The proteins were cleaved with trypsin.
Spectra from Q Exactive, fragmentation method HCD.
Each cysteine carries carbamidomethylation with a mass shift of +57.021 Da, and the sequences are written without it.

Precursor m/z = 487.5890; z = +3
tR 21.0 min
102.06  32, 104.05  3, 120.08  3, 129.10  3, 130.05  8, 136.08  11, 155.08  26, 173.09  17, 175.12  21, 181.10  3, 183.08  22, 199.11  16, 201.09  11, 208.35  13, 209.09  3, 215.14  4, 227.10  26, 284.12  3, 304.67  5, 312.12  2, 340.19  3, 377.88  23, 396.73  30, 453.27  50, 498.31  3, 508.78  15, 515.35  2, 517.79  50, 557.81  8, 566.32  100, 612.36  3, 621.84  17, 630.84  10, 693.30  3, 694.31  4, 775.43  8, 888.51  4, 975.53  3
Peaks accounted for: 175.12 y(1), 515.35 y(4), 396.73 y(6)^2, 453.27 y(7)^2, 517.79 y(8)^2, 566.32 y(9)^2, 377.88 y(9)^3, 630.84 y(10)^2, 201.09 b(2), 498.31 y(4)-NH3, 612.36 y(5)-NH3, 775.43 y(6)-NH3, 888.51 y(7)-NH3, 508.78 y(8)-H2O^2, 557.81 y(9)-NH3^2, 621.84 y(10)-H2O^2, 183.08 b(2)-H2O, 312.12 b(3)-H2O, 102.06 a(1), 173.09 a(2), 199.11 EP-CO internal, 209.09 EP-H2O internal, 227.10 EP internal, 340.19 PEI internal, 136.08 imm. Y
Top hit: EAEPEIYNAIRR (prob. 0.99)
Modified residues: none | Matched intensity: 86% | Bonds covered: 7 of 11 | Measured neutral mass: 1459.745 Da | Stretches of unproven order: E1-A2, Y7-N8, A9-R11